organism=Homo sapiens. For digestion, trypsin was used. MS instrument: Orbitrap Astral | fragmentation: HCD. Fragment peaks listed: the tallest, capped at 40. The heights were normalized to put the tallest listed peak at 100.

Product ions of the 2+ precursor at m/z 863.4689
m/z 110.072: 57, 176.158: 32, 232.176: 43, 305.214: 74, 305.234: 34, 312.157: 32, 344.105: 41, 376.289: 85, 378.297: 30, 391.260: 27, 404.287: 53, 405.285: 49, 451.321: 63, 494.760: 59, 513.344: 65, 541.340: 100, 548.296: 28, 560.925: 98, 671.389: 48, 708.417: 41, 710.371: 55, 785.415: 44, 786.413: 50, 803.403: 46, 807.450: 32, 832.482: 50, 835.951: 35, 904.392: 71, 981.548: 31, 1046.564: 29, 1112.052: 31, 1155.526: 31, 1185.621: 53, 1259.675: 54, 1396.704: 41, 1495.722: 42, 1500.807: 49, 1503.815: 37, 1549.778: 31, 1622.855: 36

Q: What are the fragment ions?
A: y1 451.321, y7 1185.621, b1 404.287, b2 541.340, b4 785.415, a1 376.289, a2 513.344, imm. H 110.072, intact tag 305.214

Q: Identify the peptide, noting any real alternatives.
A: [TMTpro]-VHEDIEM[Oxidation]TK[TMTpro]
Certainty: very strong, 98%

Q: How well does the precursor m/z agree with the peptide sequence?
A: m/z (calc) = 863.4705; error = -1.8 ppm.

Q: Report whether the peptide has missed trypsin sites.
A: No.

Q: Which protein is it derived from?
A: Excitatory amino acid transporter 2 (SLC1A2, P43004), residues 510 to 518.